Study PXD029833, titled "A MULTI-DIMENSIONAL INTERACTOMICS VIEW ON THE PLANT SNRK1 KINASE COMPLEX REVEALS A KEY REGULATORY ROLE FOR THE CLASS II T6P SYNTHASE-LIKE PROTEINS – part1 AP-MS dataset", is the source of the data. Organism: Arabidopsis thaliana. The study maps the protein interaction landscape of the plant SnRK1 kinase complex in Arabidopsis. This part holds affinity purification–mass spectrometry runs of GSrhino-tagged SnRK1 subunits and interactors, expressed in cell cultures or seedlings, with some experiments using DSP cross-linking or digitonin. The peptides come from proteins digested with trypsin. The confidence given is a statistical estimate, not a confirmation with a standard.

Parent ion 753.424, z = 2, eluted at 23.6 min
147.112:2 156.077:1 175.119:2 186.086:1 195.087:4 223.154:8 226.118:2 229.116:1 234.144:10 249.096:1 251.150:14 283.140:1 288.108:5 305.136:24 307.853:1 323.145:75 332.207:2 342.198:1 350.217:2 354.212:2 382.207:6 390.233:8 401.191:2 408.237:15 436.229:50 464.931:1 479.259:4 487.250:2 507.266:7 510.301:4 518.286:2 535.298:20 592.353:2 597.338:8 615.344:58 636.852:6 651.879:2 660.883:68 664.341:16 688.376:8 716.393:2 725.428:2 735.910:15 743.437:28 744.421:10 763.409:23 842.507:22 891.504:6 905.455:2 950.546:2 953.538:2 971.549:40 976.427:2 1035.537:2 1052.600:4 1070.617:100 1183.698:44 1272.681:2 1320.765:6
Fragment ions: y1 +K (147.112), y2 +S (234.144), y4 +GV (390.233), y5 +Q (518.286), y6 +P (615.344), y7 +K (743.437), y8 +V (842.507), y9 +E (971.549), y10 +V (1070.617), y11 +I (1183.698), y11++ (592.353), y12 +H (1320.765), y12++ (660.883), b2 +GQ (186.086), b3 +H (323.145), b4 +I (436.229), b5 +V (535.298), b6 +E (664.341), b7 +V (763.409), b7++ (382.207), b8 +K (891.504), b12++ (636.852), y6-H2O (597.338), y7-H2O (725.428), y9-H2O (953.538), y10-H2O (1052.600), y12-H2O++ (651.879), y13-NH3++ (716.393), b3-H2O (305.136), a4 (408.237), parent-H2O++ (744.421), internal HI-CO (223.154), internal PQ (226.118), internal VE (229.116), internal HI (251.150), internal PQG (283.140), internal HIV (350.217), internal KPQ (354.212), internal HIVE (479.259)
Best match: GQHIVEVKPQGVSK
Probability: 99%
Modifications: none
Bond coverage: 11 of 13
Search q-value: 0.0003
Neutral mass: 1504.833 Da
Order taken from the database: G1-Q2, G11-V12